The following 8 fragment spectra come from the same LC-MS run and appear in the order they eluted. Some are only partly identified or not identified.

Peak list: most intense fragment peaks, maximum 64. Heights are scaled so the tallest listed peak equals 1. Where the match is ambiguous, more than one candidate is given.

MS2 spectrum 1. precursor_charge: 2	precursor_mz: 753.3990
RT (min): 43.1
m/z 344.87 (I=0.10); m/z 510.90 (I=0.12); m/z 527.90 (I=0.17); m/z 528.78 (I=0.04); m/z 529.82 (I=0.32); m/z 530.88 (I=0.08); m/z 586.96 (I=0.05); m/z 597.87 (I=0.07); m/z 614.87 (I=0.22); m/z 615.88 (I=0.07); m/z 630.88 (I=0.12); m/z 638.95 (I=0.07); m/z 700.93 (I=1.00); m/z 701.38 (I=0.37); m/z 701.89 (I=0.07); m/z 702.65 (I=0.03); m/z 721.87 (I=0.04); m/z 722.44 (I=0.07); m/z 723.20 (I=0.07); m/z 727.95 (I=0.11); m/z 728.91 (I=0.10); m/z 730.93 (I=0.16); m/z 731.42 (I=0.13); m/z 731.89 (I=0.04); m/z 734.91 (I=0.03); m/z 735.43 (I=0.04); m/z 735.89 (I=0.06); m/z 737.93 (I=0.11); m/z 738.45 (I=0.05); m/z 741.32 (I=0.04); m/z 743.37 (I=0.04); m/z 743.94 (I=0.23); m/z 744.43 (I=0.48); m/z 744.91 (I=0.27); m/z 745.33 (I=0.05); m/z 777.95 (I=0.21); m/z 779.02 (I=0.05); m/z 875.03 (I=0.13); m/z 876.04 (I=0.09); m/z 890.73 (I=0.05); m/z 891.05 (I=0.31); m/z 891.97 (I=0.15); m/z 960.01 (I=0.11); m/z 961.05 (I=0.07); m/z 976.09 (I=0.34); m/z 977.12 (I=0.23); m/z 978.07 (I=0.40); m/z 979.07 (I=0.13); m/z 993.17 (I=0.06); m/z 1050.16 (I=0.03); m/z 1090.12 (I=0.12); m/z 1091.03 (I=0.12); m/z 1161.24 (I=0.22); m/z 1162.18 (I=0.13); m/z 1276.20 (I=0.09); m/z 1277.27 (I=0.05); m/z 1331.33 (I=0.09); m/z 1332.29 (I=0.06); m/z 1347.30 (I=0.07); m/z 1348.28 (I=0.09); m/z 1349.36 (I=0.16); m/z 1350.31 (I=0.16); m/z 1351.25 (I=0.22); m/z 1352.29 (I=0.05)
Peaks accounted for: y4 527.90, y5 614.87, y6 727.95, y7 875.03, y8 976.09, y9 1090.12, y10 1161.24, b1 344.87, b3 529.82, b4 630.88, b5 777.95, b6 891.05, b7 978.07, b10 1331.33, y4-NH3 510.90, y5-NH3 597.87, b7-H2O 960.01, precursor-H2O++ 743.94, y4 13C 528.78, b3 13C 530.88, y5 13C 615.88, b5 13C 779.02, y7 13C 876.04, b6 13C 891.97, y8 13C 977.12, b7 13C 979.07, y10 13C 1162.18, b10 13C 1332.29
Best candidate: (tmt)-N(deam)ANTFISPQQR
Probability correct: 95%
Also possible: -
Molecular formula: C62[13C]4H105N18[15N]O21 | Precursor neutral mass: 1504.783 Da

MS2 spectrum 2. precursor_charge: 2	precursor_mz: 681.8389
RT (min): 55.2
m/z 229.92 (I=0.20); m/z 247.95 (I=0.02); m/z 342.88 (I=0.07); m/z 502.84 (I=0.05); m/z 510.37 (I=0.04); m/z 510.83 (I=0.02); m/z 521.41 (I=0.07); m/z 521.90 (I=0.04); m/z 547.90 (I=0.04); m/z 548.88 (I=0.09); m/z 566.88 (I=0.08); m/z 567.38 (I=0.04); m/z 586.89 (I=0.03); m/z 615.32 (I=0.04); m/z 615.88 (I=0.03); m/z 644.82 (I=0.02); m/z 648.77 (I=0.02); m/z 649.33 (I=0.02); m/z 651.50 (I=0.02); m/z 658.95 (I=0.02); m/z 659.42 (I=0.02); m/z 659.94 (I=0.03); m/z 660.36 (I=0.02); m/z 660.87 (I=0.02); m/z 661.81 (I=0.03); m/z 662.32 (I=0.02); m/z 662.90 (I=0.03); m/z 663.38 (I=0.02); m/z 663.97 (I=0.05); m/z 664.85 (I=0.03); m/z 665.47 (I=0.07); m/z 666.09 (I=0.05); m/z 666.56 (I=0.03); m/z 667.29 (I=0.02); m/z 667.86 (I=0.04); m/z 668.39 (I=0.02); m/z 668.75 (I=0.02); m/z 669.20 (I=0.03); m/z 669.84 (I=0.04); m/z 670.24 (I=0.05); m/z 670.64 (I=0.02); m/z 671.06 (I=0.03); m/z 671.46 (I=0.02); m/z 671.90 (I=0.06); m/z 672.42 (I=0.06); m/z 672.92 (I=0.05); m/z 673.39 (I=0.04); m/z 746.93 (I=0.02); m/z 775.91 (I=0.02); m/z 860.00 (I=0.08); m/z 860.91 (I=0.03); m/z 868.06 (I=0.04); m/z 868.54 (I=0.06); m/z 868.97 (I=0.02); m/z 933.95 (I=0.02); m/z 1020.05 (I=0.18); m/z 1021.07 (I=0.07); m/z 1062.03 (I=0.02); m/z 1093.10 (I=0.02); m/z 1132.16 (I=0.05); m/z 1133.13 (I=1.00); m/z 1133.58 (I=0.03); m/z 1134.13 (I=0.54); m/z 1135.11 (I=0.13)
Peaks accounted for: y2 229.92, y3 342.88, y4 502.84, y5 615.88, y6 775.91, b4 586.89, b5 746.93, b6 860.00, b7 1020.05, b8 1133.13, b6 13C 860.91, b7 13C 1021.07
Best candidate: (tmt)-ATGQC(cam)LC(cam)LPN
Probability correct: 50%
Also possible: -
Precursor neutral mass: 1361.663 Da

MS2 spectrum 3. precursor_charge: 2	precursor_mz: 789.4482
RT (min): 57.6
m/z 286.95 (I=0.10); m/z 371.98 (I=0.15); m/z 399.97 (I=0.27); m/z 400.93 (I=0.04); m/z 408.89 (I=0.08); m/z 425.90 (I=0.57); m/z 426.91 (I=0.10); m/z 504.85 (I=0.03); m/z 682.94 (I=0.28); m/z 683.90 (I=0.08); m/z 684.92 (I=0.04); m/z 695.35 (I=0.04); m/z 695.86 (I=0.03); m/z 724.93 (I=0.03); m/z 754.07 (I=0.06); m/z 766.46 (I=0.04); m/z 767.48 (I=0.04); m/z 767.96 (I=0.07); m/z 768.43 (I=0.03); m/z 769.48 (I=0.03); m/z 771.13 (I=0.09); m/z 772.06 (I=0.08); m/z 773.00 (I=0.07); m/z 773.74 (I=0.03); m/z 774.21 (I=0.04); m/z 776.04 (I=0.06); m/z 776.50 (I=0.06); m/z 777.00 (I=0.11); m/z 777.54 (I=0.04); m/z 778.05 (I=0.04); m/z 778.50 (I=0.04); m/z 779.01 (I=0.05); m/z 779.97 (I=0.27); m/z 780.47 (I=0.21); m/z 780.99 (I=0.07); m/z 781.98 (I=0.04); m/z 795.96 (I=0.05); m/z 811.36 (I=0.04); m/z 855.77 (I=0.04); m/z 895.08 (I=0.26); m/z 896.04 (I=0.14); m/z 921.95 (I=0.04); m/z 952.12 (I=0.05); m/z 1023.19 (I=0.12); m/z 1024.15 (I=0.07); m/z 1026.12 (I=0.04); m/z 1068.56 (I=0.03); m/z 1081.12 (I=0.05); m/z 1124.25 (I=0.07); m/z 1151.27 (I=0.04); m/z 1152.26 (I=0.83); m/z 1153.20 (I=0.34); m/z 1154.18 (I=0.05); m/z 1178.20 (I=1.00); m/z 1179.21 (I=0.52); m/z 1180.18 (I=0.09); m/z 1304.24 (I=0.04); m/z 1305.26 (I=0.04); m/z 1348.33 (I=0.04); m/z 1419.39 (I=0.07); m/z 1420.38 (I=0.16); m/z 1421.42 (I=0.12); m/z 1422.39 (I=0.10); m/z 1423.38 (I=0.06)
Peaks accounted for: y4 425.90, y8 795.96, y11 1081.12, y12 1178.20, b1 286.95, b2 399.97, b8 952.12, b9 1023.19, b10 1152.26, y4-NH3 408.89, y8-NH3 779.01, a2 371.98, a6 754.07, a10 1124.25, y7 or b5 682.94, y9 or b7 895.08, precursor-H2O++ 779.97, b2 13C 400.93, y4 13C 426.91, b10 13C 1153.20, y12 13C 1179.21
Best candidate: (tmt)-GLPGEVLGAQ(deam)PGPR
Probability correct: 95%
Also possible: -
Molecular formula: C67[13C]4H117N18[15N]O21 | Precursor neutral mass: 1576.882 Da

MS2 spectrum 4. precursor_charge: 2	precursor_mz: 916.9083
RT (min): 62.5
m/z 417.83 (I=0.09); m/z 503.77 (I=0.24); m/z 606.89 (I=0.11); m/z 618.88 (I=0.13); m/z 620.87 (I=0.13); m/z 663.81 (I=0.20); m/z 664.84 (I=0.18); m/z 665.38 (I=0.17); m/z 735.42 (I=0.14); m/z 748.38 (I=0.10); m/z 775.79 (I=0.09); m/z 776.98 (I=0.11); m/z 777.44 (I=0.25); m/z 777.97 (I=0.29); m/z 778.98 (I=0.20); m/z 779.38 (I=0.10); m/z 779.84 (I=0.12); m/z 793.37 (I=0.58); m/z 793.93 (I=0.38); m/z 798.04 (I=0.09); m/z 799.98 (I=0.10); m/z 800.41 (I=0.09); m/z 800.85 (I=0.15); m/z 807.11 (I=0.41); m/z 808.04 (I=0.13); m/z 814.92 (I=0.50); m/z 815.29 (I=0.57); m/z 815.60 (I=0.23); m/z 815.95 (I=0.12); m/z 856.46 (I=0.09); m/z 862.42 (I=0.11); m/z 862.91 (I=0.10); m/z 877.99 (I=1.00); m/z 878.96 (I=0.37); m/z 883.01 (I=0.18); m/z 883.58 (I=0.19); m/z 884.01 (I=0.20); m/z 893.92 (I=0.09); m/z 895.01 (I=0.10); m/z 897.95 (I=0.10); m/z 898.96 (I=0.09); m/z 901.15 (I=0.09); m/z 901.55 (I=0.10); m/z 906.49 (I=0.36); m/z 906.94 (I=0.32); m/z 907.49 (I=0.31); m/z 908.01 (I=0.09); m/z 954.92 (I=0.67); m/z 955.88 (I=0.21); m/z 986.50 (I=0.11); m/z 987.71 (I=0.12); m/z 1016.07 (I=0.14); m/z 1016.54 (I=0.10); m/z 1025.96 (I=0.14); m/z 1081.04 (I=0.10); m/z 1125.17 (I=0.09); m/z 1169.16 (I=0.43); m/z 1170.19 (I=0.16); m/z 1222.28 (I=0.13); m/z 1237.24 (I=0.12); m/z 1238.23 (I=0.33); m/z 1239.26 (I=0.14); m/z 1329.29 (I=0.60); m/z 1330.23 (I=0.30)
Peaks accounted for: y4 503.77, y5 663.81, y6 800.85, y8 954.92, y9 1025.96, b3 620.87, b4 807.11, b5 877.99, b8 1169.16, b9 1329.29, b4 13C 808.04, b5 13C 878.96, y8 13C 955.88, b8 13C 1170.19, b9 13C 1330.23
Best candidate: (tmt)-EYVWAPGHC(cam)PC(cam)PM
Probability correct: 90%
Also possible: -
Molecular formula: C79[13C]4H118N19[15N]O21S3 | Precursor neutral mass: 1831.802 Da | Peptide ends: one end was not made by the enzyme

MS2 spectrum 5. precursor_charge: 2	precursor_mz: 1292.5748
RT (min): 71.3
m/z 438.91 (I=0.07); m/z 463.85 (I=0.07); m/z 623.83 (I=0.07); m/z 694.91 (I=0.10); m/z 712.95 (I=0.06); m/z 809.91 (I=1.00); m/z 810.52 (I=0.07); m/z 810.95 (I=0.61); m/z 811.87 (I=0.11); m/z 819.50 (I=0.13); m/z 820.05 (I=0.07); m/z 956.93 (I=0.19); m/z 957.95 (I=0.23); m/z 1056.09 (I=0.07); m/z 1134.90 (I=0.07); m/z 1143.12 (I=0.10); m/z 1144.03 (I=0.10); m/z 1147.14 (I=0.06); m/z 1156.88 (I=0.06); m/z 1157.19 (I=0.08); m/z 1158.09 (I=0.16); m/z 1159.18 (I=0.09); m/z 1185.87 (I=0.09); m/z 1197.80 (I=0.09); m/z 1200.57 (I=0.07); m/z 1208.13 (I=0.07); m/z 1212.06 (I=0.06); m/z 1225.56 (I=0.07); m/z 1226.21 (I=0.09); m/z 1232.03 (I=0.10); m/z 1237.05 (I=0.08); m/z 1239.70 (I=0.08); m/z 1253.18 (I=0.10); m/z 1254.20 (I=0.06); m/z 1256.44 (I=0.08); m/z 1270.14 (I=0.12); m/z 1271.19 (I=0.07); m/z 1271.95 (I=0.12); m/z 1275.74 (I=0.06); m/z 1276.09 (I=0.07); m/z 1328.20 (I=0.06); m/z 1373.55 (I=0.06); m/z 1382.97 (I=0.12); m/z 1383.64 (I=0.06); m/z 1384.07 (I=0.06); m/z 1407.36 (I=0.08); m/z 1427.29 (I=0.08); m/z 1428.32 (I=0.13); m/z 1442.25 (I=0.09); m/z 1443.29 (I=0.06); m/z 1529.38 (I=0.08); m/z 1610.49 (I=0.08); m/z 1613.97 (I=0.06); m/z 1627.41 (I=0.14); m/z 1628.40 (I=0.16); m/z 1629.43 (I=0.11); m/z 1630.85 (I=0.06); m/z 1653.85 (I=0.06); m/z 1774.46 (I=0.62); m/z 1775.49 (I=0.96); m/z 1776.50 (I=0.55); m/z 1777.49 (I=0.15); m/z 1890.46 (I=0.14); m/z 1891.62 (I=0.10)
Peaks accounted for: y3 438.91, y8 1056.09, y9 1157.19, y10 1256.44, y15 1774.46, b2 463.85, b3 623.83, b4 694.91, b5 809.91, b8 1143.12, b10 1328.20, b11 1427.29, b9-H2O 1253.18, b13-NH3 or y14-NH3 1610.49, y14 or b13 1627.41
Best candidate: (tmt)-YAC(cam)AN(deam)FGEQGVTVGC(cam)WDTYR
Probability correct: 85%
Also possible: (tmt)-YAC(cam)ANFGEQ(deam)GVTVGC(cam)WDTYR, 10%
Molecular formula: C110[13C]4H163N28[15N]O36S2 | Precursor neutral mass: 2583.135 Da

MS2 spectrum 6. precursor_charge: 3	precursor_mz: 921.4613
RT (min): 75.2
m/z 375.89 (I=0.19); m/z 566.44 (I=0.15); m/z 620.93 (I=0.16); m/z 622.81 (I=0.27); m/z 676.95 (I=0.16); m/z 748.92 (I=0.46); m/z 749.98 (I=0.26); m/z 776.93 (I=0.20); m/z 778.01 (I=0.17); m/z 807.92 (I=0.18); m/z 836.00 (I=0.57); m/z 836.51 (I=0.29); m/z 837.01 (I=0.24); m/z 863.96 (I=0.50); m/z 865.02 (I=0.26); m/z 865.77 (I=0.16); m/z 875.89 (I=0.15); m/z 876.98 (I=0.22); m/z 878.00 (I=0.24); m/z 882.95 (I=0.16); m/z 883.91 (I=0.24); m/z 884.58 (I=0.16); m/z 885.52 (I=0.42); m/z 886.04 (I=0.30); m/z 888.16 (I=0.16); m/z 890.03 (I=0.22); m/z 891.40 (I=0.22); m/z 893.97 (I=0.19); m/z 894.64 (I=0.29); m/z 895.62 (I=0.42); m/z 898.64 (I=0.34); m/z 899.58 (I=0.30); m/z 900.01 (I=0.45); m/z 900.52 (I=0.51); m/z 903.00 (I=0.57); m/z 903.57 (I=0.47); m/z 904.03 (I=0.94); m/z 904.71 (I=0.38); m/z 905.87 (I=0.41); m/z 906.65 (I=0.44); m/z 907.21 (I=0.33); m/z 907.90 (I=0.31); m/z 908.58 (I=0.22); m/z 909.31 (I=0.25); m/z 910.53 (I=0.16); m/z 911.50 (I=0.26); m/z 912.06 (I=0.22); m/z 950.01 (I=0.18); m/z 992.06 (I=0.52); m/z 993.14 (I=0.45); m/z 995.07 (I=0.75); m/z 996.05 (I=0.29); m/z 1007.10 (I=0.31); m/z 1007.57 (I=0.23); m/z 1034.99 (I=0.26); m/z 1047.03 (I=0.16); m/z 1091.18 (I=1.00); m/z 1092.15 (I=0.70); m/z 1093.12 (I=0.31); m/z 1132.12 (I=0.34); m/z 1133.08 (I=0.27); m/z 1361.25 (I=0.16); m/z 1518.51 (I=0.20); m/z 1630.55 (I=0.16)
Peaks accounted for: y5 620.93, y7 863.96, y8 995.07, y9 1132.12, y9++ 566.44, y14++ 836.00, y15++ 885.52, y17++ 1007.57, b5 748.92, b6 878.00, b7 992.06, b8 1091.18, b13 1630.55, b14++ 884.58, b15++ 950.01, y7 13C 865.02, y8 13C 996.05, b8 13C 1092.15, y9 13C 1133.08
Best candidate: (tmt)-IQ(deam)GGYENVPTIDIHMNQ(deam)IGFER
Probability correct: 50%
Also possible: (tmt)-IQGGYEN(deam)VPTIDIHMNQ(deam)IGFER, 10%; (tmt)-IQGGYEN(deam)VPTIDIHMN(deam)QIGFER, 5%
Precursor neutral mass: 2761.362 Da

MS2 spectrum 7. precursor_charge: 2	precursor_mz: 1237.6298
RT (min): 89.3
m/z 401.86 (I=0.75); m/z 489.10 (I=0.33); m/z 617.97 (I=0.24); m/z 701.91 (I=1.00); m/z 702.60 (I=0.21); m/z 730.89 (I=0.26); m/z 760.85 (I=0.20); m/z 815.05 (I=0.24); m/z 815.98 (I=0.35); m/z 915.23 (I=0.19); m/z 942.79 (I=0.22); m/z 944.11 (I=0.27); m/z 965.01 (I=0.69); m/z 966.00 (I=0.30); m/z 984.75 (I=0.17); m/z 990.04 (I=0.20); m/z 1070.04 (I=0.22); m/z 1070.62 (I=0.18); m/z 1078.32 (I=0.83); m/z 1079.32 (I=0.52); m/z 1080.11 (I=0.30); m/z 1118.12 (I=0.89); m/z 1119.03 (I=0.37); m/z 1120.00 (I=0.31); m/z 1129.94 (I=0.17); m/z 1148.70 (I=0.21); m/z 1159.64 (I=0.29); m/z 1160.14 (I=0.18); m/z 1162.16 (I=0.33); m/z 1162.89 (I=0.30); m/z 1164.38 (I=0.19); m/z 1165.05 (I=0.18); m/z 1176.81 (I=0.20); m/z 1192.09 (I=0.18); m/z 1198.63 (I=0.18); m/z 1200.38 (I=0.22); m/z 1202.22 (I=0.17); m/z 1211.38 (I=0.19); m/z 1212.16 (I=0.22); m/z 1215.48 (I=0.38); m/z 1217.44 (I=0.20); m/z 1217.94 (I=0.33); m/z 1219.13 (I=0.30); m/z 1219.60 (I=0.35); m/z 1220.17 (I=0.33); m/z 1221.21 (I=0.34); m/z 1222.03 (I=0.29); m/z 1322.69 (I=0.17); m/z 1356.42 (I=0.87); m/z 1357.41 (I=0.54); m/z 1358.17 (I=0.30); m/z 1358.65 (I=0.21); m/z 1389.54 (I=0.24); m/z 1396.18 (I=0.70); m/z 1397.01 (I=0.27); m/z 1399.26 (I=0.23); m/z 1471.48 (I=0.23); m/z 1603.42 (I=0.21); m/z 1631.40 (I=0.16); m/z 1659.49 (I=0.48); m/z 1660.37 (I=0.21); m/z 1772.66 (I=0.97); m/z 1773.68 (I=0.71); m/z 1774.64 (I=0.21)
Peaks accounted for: y2 489.10, y3 617.97, y6 915.23, y7 1078.32, y9 1356.42, y10 1471.48, y12 1659.49, y13 1772.66, y14++ 944.11, b2 401.86, b5 701.91, b6 815.05, b9 1118.12, b11 1396.18, y7 13C 1079.32, b9 13C 1119.03, y9 13C 1357.41, b11 13C 1397.01, y12 13C 1660.37, y13 13C 1773.68
Best candidate: (tmt)-GN(deam)ANDIGMDYDYALLELK(tmt)
Probability correct: 65%
Also possible: (tmt)-GNAN(deam)DIGMDYDYALLELK(tmt), 30%
Precursor neutral mass: 2473.245 Da

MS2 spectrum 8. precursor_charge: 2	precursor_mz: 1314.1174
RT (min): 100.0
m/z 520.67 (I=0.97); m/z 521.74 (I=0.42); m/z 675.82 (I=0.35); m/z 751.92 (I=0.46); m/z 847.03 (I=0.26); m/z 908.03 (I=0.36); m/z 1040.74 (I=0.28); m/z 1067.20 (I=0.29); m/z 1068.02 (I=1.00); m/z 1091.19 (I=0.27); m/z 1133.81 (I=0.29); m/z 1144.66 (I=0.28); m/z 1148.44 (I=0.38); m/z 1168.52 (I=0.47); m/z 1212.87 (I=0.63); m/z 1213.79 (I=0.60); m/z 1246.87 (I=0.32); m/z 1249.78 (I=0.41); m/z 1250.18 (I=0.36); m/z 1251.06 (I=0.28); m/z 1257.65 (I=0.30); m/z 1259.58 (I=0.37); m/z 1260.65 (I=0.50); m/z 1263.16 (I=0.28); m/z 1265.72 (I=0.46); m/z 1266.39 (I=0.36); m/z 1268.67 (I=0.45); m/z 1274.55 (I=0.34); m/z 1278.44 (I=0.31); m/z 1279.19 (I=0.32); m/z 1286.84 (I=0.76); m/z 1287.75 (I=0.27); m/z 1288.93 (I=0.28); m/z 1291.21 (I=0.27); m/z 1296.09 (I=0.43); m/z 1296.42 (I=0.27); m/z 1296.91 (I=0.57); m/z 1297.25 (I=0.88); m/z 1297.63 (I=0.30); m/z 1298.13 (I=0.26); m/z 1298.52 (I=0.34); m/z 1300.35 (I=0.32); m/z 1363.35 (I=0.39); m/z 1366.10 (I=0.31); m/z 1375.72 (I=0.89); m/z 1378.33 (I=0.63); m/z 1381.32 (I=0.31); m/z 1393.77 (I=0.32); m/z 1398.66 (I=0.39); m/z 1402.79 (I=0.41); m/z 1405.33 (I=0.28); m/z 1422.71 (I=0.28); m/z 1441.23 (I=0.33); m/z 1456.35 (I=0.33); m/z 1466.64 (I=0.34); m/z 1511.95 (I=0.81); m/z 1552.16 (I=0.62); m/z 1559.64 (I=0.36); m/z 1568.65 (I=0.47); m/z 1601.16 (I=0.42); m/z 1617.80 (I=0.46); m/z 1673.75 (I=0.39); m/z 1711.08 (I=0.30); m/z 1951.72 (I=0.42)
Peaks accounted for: y10 1133.81
Best candidate: (tmt)-WSGSASRN(deam)HHGSAQEQSRDGSR
Probability correct: 40%
Also possible: (tmt)-WSGSASRNHHGSAQEQ(deam)SRDGSR, 10%; (tmt)-WSGSASRNHHGSAQ(deam)EQSRDGSR, 5%
Precursor neutral mass: 2626.220 Da

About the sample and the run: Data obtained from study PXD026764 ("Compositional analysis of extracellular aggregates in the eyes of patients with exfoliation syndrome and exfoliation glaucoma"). The sample was taken from Homo sapiens. Lens capsule and aqueous humor from cataract surgery patients with exfoliation syndrome or exfoliation glaucoma were compared with cataract controls using TMT proteomics. The aim was to define the composition of exfoliation material and find biomarkers. Proteins were cut into peptides with trypsin. Instrument = Orbitrap Fusion; fragmentation = CID. Fragment masses are of low resolution, good to about 0.5 m/z.